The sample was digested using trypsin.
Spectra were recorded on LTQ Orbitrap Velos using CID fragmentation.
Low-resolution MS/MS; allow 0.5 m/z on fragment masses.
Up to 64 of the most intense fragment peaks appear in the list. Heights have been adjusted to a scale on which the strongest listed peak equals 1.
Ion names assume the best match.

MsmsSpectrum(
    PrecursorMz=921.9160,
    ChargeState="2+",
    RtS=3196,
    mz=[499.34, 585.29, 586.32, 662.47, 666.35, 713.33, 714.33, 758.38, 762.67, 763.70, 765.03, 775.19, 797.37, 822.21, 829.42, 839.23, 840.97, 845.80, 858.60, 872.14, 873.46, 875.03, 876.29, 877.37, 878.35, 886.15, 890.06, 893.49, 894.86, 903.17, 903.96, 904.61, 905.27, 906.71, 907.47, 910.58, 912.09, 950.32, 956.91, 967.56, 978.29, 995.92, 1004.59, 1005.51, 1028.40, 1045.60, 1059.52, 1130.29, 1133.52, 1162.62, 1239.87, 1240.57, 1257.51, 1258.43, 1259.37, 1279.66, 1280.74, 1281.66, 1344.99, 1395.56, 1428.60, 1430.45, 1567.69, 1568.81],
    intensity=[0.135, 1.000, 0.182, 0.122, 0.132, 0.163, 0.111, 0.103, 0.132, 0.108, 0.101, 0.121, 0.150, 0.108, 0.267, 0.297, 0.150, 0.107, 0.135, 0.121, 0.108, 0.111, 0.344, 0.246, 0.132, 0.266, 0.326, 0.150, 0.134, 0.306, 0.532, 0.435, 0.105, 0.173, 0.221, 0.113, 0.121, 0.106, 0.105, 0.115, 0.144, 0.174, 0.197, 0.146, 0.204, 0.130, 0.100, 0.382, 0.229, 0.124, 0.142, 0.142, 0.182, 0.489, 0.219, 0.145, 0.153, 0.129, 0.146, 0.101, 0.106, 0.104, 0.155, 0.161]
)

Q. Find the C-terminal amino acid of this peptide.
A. Lysine (K).

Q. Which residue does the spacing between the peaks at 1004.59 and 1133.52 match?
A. Here the gap is 128.93, a match for glutamate (E) with its residue mass of 129.04.

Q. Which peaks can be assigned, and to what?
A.
  585.29 y5
  1258.43 b10
  1130.29 b9
  876.29 y7
  839.23 b7
  877.37 y7 iso1
  1133.52 y9
  1259.37 b10 iso1
  1004.59 y8
  586.32 y5 iso1
  713.33 y6
  1568.81 b13 iso1
  1567.69 b13
  1280.74 y10
  893.49 y14 2+
  1005.51 y8 iso1
  1281.66 y10 iso1
  822.21 b7-NH3
  950.32 b8-NH3

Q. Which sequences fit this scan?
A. GDDQM(ox)FEQYQPLVEK (0.99)